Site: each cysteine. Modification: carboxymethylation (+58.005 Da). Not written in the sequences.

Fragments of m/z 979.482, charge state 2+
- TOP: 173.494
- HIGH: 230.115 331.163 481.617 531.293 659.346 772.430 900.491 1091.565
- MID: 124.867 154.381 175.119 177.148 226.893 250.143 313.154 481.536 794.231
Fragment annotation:
y(1)+ 175.12
y(4)+ 531.29
y(5)+ 659.35
y(6)+ 772.43
y(7)+ 900.49
b(2)+ 230.12
b(3)+ 331.16
b(3)-H2O+ 313.15
Top hit: TQTLDQENQQLQDQLR
Est. probability: 90%
Mods: none
Elemental formula: C79H132N26O32
Theoretical neutral mass: 1956.9501 Da
Share of listed intensity explained: 51%
Bond coverage: 7 of 15
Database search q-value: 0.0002
Protein's organism: Homo sapiens

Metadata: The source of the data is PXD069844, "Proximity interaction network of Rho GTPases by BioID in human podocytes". The specimen is from Homo sapiens. Doxycycline-induced BirA-Rho GTPase, 50 uM biotin 16 h, RIPA lysis, streptavidin pulldown, gel stacking band, trypsin digestion, nanoLC 3 h gradient, Orbitrap Fusion HCD, Mascot search. Sample details: material: immortalized podocytes, streptavidin pulldown; treatment: BioID bait Rac1; genotype: wild type. The peptides result from digestion with trypsin. The experiment used Orbitrap Fusion as its mass spectrometer.